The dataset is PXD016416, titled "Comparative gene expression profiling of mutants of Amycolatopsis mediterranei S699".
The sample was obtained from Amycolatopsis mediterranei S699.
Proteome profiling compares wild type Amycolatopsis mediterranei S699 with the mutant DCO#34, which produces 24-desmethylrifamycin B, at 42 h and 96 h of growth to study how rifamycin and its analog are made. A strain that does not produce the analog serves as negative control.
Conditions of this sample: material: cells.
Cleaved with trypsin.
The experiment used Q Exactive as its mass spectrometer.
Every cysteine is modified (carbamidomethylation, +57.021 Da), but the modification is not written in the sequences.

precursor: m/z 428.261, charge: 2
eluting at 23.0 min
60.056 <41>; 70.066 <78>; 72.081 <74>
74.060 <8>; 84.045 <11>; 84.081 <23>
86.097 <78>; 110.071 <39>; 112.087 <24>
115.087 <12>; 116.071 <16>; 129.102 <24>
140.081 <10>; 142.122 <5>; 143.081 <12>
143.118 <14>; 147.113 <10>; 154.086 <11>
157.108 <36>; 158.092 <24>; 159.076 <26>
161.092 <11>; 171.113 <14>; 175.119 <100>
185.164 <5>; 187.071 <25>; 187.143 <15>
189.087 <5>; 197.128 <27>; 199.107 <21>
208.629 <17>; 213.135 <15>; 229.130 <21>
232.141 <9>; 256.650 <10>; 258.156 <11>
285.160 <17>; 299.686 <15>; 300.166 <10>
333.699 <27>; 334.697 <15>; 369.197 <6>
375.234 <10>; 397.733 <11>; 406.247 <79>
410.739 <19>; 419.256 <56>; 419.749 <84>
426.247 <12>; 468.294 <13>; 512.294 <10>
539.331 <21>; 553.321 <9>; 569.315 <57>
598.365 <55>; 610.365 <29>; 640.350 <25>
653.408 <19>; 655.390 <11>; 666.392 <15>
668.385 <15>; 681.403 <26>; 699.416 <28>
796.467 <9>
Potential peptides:
1. RTPALAAR, high, 99%
Molecular formula: C36H66N14O10
Cleavages seen: 6 of 7
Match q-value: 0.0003
Precursor neutral mass: 854.507 Da
Order taken from the database: P3-A4
Peak labels:
175.119 → y1
419.749 → precursor-NH3^2
86.097 → imm(L/I)
70.066 → imm(P)
419.256 → precursor-H2O^2
598.365 → y6
157.108 → y1-H2O
610.365 → b6
699.416 → y7
681.403 → b7
158.092 → y1-NH3
112.087 → imm(R-NH3)
539.331 → b5
229.130 → y2-NH3
199.107 → internal-TP
653.408 → a7
299.686 → y6^2
171.113 → internal-TP-CO
143.081 → internal-AA
115.087 → internal-AA-CO
426.247 → b4
258.156 → b2
300.166 → y3-NH3
74.060 → imm(T)